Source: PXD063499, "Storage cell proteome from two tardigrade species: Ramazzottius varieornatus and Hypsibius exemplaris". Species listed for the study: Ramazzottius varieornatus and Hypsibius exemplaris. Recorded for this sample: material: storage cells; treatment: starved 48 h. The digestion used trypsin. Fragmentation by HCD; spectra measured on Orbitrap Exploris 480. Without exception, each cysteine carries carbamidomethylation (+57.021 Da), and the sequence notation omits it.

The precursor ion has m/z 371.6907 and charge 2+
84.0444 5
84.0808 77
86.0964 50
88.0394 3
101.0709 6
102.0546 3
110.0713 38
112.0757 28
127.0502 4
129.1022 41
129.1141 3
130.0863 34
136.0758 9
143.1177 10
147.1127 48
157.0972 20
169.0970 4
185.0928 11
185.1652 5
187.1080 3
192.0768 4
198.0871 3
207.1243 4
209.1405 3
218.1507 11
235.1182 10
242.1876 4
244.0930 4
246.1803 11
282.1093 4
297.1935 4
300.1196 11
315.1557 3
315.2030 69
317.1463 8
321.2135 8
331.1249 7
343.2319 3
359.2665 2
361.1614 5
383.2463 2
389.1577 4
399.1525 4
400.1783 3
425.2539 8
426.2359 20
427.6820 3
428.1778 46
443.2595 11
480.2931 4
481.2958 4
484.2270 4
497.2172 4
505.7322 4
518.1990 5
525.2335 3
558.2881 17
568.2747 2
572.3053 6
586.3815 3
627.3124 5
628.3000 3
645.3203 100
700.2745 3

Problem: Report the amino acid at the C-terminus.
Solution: Lysine, K.

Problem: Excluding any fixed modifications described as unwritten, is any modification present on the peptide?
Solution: Negative.

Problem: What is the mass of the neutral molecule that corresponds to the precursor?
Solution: Computed: 741.367 Da. Method: (m/z − 1.00728) × 2.

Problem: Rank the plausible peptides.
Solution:
1. PSDQPAK	99%

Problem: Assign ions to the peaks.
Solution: 645.3203 y6 | 84.0808 immonium K-NH3 | 315.2030 y3 | 147.1127 y1 | 428.1778 b4 | 129.1022 y1-H2O | 130.0863 y1-NH3 | 157.0972 a2 | 426.2359 y4-NH3 | 558.2881 y5 | 443.2595 y4 | 218.1507 y2 | 185.0928 b2 | 300.1196 b3 | 425.2539 y4-H2O | 331.1249 int. SDQ | 101.0709 immonium Q | 627.3124 y6-H2O | 84.0444 immonium Q-NH3 | 169.0970 int. PA | 244.0930 int. DQ | 297.1935 y3-H2O | 282.1093 b3-H2O | 88.0394 immonium D | 628.3000 y6-NH3 | 525.2335 b5